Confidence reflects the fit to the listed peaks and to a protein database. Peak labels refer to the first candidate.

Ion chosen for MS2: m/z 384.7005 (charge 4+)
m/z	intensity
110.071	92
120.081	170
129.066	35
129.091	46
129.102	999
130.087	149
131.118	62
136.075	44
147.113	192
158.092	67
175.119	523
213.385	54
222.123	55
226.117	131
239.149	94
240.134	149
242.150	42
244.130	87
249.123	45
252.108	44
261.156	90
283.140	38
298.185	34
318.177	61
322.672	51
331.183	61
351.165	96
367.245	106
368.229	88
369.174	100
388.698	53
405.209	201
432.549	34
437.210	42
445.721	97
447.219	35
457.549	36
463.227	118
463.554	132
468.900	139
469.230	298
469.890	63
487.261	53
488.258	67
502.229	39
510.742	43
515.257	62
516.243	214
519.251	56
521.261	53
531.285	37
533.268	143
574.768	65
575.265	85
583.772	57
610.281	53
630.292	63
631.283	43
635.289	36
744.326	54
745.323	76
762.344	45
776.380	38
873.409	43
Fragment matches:
m/z 147.113: y1 +K
m/z 261.156: y2 +N
m/z 318.177: y3 +G
m/z 405.209: y4 +S
m/z 533.268: y5 +Q
m/z 331.183: y6^2 +K
m/z 776.380: y7 +D
m/z 388.698: y7^2
m/z 445.721: y8^2 +N
m/z 519.251: y9^2 +F
m/z 583.772: y10^2 +E
m/z 242.150: b2 +IQ
m/z 129.102: y1-18
m/z 130.087: y1-17
m/z 244.130: y2-17
m/z 515.257: y5-18
m/z 516.243: y5-17
m/z 322.672: y6-17^2
m/z 873.409: y8-17
m/z 437.210: y8-17^2
m/z 510.742: y9-17^2
m/z 574.768: y10-18^2
m/z 575.265: y10-17^2
m/z 120.081: imm(F)
Candidate: IQKEFNDKQSGNK
Estimated probability: 0.99
Lower-ranked matches: nothing close
Molecular formula: C65H106N20O23
Precursor error: -0.7 ppm
Matched intensity: 48%
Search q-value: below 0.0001
Precursor neutral mass: 1534.773 Da

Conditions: The biological material was derived from Maribacter sp. MAR_2009_72. Conditions of this sample: strain: MAR_2009_72 (DSM 29384); material: cells; medium: HaHa_100V with 0.3 g/L casamino acids; treatment: galactose; dose: 2 g/L; time: harvest at OD600 0.25. The protease used was trypsin. Instrument: Q Exactive HF, HCD.